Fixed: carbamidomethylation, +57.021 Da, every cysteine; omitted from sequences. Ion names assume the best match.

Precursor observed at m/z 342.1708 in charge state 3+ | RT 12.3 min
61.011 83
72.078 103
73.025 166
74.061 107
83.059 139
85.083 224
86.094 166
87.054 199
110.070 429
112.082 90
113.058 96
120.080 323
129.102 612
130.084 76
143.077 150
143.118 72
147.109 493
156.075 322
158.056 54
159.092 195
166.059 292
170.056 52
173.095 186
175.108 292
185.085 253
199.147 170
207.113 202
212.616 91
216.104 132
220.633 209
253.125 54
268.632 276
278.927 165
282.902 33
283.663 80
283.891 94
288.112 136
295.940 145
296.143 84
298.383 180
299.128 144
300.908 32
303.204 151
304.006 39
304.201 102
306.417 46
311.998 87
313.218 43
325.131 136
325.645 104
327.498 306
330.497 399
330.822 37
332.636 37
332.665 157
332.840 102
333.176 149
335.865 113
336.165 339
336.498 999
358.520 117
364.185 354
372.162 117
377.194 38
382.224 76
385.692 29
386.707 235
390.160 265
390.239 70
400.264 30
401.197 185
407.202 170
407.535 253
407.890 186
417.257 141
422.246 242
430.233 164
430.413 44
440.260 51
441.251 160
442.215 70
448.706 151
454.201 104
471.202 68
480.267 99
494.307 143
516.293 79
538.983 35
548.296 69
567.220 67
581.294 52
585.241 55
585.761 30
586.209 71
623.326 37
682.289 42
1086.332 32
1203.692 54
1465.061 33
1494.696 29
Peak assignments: 72.078 [immonium V], 74.061 [y(1)²⁺], 87.054 [immonium N], 110.070 [immonium H], 120.080 [immonium F], 129.102 [y(1)-H2O], 130.084 [y(1)-NH3], 166.059 [b(1)], 220.633 [y(4)²⁺], 303.204 [y(3)], 336.165 [precursor-H2O³⁺], 336.498 [precursor-NH3³⁺], 372.162 [a(3)], 386.707 [y(7)²⁺], 390.160 [b(7)²⁺], 430.233 [y(8)²⁺], 440.260 [y(4)], 471.202 [b(4)], 567.220 [b(5)-H2O], 585.241 [b(5)]
Match: (+27.99)-HSFANHGVK, probability 0.65 / HS(+27.99)FANHGVK, probability 0.05 / something else, probability 0.30
Precursor neutral mass: 1023.491 Da

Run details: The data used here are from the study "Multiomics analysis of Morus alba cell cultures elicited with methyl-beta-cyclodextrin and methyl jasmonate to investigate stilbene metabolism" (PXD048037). Organism of origin: Morus alba. Recorded for this sample: material: suspension culture cells; extract: total protein, phenol extraction, tryptic digest; time: 72 h. Peptides were generated by digestion with trypsin. Mass spectrometer: 6550 iFunnel Q-TOF LC/MS. Fragmentation method: CID.